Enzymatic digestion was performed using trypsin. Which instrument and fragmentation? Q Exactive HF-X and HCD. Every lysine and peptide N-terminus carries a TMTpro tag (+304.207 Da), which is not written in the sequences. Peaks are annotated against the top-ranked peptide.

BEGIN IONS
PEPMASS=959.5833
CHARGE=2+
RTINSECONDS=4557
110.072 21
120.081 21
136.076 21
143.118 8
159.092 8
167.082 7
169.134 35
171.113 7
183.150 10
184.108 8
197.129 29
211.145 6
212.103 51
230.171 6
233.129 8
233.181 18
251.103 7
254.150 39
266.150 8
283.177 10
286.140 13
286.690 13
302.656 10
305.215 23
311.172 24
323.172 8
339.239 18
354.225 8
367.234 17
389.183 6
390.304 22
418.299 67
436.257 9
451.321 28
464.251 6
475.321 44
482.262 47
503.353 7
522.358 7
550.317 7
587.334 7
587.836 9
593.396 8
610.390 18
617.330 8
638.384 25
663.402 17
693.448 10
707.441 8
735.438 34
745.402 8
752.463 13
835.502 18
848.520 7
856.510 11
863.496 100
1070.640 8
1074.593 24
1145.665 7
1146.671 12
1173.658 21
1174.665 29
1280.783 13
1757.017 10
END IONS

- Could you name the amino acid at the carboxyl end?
  Residue: lysine (K).

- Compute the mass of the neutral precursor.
  Multiplying (m/z − 1.00728) by 2 gives a neutral mass of 1917.152 Da.

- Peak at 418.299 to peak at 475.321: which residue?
  The gap equals 57.022 and corresponds to glycine (G), which has a residue mass of 57.021.

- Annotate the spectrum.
  451.321 [y1+ +K] | 693.448 [y3+ +LE] | 856.510 [y4+ +Y] | 1070.640 [y6+ +TL] | 1280.783 [y8+ +PI] | 418.299 [b1+ +I] | 475.321 [b2+ +G] | 638.384 [b3+ +Y] | 735.438 [b4+ +P] | 848.520 [b5+ +I] | 390.304 [a1+] | 610.390 [a3+] | 707.441 [a4+] | 136.076 [immonium Y] | 305.215 [intact tag]

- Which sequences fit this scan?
  IGYPITLYLEK, almost certain

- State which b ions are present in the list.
  b1, b2, b3, b4 and b5.

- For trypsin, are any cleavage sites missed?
  It has none.

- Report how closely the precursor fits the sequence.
  m/z (calc) = 959.5809; error = +2.5 ppm.